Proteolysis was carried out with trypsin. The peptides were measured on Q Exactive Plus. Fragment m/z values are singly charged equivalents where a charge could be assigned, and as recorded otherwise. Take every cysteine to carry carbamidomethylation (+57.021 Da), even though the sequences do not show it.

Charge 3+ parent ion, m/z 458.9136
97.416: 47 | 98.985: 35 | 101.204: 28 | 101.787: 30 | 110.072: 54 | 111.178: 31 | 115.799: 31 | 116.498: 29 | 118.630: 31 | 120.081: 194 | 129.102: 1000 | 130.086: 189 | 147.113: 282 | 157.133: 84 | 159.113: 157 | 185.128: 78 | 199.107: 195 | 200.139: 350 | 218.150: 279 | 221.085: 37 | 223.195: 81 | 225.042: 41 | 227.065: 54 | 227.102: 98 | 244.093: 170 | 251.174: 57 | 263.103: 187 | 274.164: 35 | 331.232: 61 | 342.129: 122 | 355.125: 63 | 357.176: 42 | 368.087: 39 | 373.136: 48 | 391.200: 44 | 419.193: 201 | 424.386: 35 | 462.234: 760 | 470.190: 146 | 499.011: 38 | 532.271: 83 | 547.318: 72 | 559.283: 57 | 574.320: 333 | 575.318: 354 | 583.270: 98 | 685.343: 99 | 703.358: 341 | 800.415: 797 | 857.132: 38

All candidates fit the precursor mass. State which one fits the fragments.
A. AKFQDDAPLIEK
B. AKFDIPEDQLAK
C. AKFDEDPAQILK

Option B. Count of matched b and y ions: 2 for A, 9 for B and 4 for C.

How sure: confident, 99%
Identified fragments: 129.10 -> y1-H2O, 800.42 -> y7, 462.23 -> b4, 575.32 -> b5, 200.14 -> b2, 703.36 -> y6, 574.32 -> y5, 147.11 -> y1, 218.15 -> y2, 199.11 -> int(PE-CO), 120.08 -> Imm-F, 130.09 -> y1-NH3, 263.10 -> int(FD), 244.09 -> int(DQ), 470.19 -> int(PEDQ), 342.13 -> int(PED), 227.10 -> int(PE), 583.27 -> int(PEDQL), 157.13 -> int(LA-CO), 185.13 -> int(LA), 355.13 -> int(EDQ-H2O), 331.23 -> y3, 373.14 -> int(EDQ), 391.20 -> int(KFD), 357.18 -> int(DQL)